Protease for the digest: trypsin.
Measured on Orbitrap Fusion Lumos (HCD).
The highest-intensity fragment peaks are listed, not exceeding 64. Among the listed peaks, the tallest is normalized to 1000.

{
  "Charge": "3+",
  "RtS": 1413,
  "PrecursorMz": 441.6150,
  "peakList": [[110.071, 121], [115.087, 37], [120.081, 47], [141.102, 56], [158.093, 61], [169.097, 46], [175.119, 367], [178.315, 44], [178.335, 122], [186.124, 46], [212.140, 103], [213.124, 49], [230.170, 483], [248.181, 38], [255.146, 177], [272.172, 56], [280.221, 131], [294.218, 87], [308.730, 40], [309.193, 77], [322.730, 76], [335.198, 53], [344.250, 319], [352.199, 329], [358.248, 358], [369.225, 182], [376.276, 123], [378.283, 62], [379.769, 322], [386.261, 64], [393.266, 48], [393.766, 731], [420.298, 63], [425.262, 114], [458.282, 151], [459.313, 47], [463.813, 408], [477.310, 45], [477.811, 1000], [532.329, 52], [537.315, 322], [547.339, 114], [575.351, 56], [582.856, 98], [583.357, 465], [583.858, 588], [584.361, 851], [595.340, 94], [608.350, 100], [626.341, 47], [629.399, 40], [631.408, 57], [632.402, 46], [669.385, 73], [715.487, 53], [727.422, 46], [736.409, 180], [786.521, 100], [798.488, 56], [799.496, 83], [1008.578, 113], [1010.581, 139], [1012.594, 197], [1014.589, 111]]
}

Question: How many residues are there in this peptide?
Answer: Residue count: 9.

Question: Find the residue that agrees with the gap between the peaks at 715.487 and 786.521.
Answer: Subtraction gives 71.034, which matches the residue mass of alanine (A) (71.037).

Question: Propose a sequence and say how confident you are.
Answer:
#1 (+229.16)-K(+229.16)GAAPAPPR [99%]

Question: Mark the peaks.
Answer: b6^2+ 477.81, b4^2+ 393.77, whole tag 230.17, y1 175.12, b3^2+ 358.25, y3-NH3 352.20, y5 537.32, y3 369.23, y8 736.41, y2-NH3 255.15, y6 608.35, b4 786.52, b1^2+ 294.22, b2^2+ 322.73, y1-NH3 158.09, y2 272.17, b3 715.49

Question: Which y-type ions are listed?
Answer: y1, y2, y3, y5, y6 and y8.